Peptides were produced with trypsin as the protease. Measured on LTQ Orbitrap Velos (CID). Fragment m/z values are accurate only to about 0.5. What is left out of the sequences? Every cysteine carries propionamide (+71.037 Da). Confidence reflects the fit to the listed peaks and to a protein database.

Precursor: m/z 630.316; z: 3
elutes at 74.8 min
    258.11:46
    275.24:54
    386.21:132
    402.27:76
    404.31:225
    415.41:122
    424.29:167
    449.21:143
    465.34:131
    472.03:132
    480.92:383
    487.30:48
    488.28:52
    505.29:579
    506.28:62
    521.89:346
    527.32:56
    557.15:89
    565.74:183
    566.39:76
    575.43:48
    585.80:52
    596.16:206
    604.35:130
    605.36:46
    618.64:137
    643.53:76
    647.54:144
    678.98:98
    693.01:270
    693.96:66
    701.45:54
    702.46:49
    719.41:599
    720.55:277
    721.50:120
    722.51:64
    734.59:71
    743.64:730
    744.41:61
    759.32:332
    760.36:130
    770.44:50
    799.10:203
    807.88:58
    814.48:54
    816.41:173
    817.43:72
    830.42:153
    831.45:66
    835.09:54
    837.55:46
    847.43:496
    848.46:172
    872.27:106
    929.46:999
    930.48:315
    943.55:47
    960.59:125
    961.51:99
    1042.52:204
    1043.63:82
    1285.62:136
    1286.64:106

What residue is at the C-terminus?
It is lysine (K).

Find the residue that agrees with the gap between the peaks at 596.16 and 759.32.
That is a gap of 163.16, so it matches tyrosine (Y) (residue mass 163.06).

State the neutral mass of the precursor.
That works out to 1887.926 Da: (m/z − 1.00728) × 3.

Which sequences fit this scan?
YGEVFYGIIQDVTEQK - 99%

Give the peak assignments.
258.11 is y2-17; 275.24 is y2; 386.21 is y3-18; 404.31 is y3; 424.29 is y7^2; 449.21 is b4; 465.34 is b8^2; 480.92 is y8^2; 487.30 is y4-18; 488.28 is y4-17; 505.29 is y4; 506.28 is y4 isotope; 521.89 is b9^2; 565.74 is y10^2; 585.80 is b10^2; 596.16 is b5; 604.35 is y5; 605.36 is y5 isotope; 643.53 is b11^2; 647.54 is y11^2; 693.01 is b12^2; 701.45 is y6-18; 719.41 is y6; 720.55 is y6 isotope; 734.59 is b13-18^2; 743.64 is b13^2; 759.32 is b6; 760.36 is b6 isotope; 770.44 is y13^2; 799.10 is b14-18^2; 807.88 is b14^2; 816.41 is b7; 817.43 is b7 isotope; 830.42 is y7-17; 831.45 is y7-17 isotope; 835.09 is y14^2; 847.43 is y7; 848.46 is y7 isotope; 872.27 is b15^2; 929.46 is b8; 930.48 is b8 isotope; 943.55 is y8-17; 960.59 is y8; 1042.52 is b9; 1043.63 is b9 isotope; 1285.62 is b11; 1286.64 is b11 isotope

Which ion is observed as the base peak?
m/z 929.46 = b8; the first 8 residues (YGEVFYGI), charge 1+.

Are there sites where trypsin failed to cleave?
Count: 0.

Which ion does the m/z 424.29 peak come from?
mz=424.29; ion=y7^2; description=the last 7 residues (QDVTEQK), charge 2+